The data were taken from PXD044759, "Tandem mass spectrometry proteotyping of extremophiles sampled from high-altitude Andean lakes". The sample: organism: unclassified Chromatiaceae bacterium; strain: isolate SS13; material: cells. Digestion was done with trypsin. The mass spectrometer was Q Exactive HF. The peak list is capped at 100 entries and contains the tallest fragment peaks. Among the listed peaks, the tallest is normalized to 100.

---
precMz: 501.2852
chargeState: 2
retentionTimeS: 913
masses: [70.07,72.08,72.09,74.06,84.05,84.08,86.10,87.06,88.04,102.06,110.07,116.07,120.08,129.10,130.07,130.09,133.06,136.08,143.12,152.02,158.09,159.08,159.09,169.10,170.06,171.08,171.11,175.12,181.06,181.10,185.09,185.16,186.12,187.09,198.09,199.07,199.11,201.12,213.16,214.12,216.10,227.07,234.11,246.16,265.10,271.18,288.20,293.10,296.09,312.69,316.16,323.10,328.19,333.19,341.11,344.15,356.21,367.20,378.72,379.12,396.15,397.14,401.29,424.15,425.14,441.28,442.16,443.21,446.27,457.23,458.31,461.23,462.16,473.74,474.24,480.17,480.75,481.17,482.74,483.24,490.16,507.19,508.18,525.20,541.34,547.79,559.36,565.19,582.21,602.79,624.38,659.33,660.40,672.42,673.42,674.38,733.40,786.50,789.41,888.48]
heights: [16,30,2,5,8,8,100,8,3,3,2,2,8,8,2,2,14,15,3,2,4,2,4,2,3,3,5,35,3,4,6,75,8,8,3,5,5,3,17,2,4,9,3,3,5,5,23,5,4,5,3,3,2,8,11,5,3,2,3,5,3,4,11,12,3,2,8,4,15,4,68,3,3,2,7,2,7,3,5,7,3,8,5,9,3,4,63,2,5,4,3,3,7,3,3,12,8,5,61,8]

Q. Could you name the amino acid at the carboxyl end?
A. Arginine, R.

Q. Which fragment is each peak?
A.
mz,ion
175.12,y(1)
246.16,y(2)
333.19,y(3)
446.27,y(4)
559.36,y(5)
674.38,y(6)
789.41,y(7)
888.48,y(8)
213.16,b(2)
328.19,b(3)
443.21,b(4)
158.09,y(1)-NH3
316.16,y(3)-NH3
541.34,y(5)-H2O
271.18,y(5)-H2O^2
185.16,a(2)
159.08,SA internal
201.12,LS internal
344.15,DDL internal
457.23,DDLL internal
72.08,immonium V
86.10,immonium L/I
88.04,immonium D

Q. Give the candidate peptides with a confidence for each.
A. {"LVDDLLSAR": "confident"}

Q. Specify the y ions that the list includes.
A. y1, y2, y3, y4, y5, y6, y7 and y8.